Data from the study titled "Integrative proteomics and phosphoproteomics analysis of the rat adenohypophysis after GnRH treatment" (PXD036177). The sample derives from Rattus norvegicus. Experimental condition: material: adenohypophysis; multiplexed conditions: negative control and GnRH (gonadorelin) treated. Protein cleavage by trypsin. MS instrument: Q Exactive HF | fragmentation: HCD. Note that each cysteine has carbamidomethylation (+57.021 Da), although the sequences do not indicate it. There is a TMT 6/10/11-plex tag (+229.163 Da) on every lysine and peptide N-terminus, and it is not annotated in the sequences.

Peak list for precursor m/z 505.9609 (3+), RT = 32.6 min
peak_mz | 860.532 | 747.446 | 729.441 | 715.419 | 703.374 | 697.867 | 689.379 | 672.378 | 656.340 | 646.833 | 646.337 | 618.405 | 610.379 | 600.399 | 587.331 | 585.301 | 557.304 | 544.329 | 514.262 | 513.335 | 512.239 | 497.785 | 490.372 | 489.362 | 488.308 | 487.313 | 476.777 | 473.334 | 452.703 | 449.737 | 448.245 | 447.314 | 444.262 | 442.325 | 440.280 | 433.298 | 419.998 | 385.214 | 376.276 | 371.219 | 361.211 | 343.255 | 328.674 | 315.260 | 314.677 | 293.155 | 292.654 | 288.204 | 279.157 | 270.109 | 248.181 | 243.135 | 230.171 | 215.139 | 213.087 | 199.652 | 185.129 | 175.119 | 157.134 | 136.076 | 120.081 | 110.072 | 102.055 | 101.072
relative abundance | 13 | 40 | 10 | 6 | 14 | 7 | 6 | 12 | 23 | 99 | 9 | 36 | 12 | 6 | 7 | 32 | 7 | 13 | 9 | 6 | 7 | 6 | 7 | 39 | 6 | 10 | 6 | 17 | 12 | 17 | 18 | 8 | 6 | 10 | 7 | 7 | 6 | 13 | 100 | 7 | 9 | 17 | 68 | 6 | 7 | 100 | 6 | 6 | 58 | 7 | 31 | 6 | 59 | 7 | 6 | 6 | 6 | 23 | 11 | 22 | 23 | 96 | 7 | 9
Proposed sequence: MSHALEEIK, 99%
Chemical formula: C61[13C]8H116N14[15N]2O19S
Calculated monoisotopic mass: 1514.8532 Da
Precursor mass error: +5.0 ppm
Intensity explained: 58%
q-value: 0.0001
Measured neutral mass: 1514.861 Da
Order not shown by the fragments: none
Assignments: 102.055 is Imm-E | 110.072 is Imm-H | 157.134 is internal AL-CO | 185.129 is internal AL | 215.139 is internal LE-CO | 230.171 is whole tag | 243.135 is internal LE | 293.155 is b3^2+ | 328.674 is b4^2+ | 361.211 is b1 | 376.276 is y1 | 385.214 is b5^2+ | 448.245 is b2 | 449.737 is b6^2+ | 489.362 is y2 | 514.262 is b7^2+ | 557.304 is a3 | 585.301 is b3 | 600.399 is y3-H2O | 618.405 is y3 | 656.340 is b4 | 729.441 is y4-H2O | 747.446 is y4 | 860.532 is y5